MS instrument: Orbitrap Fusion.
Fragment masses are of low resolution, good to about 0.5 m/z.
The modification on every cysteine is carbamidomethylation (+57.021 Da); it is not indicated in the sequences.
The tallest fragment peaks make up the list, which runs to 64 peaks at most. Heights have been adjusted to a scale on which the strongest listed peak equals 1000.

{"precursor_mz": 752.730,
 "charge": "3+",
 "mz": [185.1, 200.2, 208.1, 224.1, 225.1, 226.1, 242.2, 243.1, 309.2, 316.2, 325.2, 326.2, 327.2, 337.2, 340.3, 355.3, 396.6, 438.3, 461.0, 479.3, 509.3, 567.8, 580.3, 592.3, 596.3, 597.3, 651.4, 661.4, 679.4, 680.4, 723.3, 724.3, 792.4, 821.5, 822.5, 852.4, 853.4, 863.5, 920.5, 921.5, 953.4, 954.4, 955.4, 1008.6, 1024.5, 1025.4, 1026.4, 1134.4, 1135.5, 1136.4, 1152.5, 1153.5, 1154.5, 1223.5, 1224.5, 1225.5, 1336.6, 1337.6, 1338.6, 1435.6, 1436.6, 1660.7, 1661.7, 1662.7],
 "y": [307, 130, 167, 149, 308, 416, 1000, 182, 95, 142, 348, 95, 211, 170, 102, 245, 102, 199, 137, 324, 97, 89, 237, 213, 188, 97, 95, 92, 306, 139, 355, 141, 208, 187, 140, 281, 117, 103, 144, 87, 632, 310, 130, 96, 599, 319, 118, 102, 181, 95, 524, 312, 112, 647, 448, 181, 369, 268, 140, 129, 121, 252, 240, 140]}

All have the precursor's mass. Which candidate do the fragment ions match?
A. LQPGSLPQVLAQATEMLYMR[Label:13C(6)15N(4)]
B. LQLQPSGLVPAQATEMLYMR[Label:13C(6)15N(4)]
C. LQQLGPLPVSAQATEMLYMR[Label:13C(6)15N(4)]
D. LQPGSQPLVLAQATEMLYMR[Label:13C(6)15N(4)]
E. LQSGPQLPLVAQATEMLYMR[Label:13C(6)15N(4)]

A, peptide LQPGSLPQVLAQATEMLYMR[Label:13C(6)15N(4)]. Matched b and y ions by option: 18 for A, 14 for B, 11 for C, 16 for D and 15 for E.

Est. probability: 99%
Peak assignments: 185.1 y1 | 316.2 y2 | 479.3 y3 | 592.3 y4 | 723.3 y5 | 852.4 y6 | 953.4 y7 | 1024.5 y8 | 1152.5 y9 | 1223.5 y10 | 1336.6 y11 | 1435.6 y12 | 1660.7 y14 | 242.2 b2 | 596.3 b6 | 821.5 b8 | 920.5 b9 | 1134.4 y9-H2O | 1135.5 y9-NH3 | 224.1 b2-H2O | 225.1 b2-NH3 | 597.3 b6+i | 724.3 y5+i | 853.4 y6+i | 921.5 b9+i | 954.4 y7+i | 1025.4 y8+i | 1136.4 y9-NH3+i | 1153.5 y9+i | 1224.5 y10+i | 1337.6 y11+i | 1436.6 y12+i | 1661.7 y14+i